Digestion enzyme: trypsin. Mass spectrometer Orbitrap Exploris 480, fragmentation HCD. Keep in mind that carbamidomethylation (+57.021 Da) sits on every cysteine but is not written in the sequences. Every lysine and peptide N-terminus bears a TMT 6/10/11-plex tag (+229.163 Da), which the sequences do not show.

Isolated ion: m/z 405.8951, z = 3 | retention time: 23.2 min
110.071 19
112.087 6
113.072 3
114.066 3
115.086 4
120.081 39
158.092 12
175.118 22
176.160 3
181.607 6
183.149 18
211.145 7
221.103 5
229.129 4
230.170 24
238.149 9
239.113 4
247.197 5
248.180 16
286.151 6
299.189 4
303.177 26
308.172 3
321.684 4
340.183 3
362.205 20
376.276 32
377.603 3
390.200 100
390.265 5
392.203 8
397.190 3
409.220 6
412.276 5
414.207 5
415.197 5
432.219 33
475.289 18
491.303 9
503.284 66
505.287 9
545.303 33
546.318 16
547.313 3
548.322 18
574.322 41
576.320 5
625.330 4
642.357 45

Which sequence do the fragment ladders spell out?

The 3+ precursor at m/z 405.8951 corresponds to a neutral mass of 1214.663 Da.

y series, read from the C-terminus, starting from water plus a proton (19.018):
y1 175.118: +156.100 = R
y? 303.177: +128.059 = a gap (could be Q, or A + G, in either order)
y? 432.219: +129.042 = E
y? 545.303: +113.084 = L/I
y? 642.357: +97.054 = P
Between the last y ion and the whole peptide (MH+): 573.31 = a stretch that the mass alone does not identify

The b ions, taken from the N-terminus, build up from a proton (1.007):
b1 390.200: +389.193 = C(+57.02) with the terminal +229.16
b2 503.284: +113.084 = L/I
b3 574.322: +71.038 = A

Result: CLAPLE[128.059 Da]R, incomplete where a mass is shown. Each L may be isoleucine.

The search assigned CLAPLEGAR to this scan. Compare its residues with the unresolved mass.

128.059: GA, 128.059 by calculation
Its calculated mass is 1214.664 Da, and the precursor gives 1214.663.

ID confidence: secure
Assignments: Imm-R-NH3 112.087, y(1)-NH3 158.092, y(1) 175.118, internal PL-CO 183.149, internal PL 211.145, y(2)-NH3 229.129, cleaved tag 230.170, y(3)-NH3 286.151, y(3) 303.177, y(6) 2+ 321.684, a(1) 362.205, b(1) 390.200, y(4)-H2O 414.207, y(4)-NH3 415.197, y(4) 432.219, a(2) 475.289, b(2) 503.284, y(5) 545.303, b(3) 574.322, y(6)-NH3 625.330, y(6) 642.357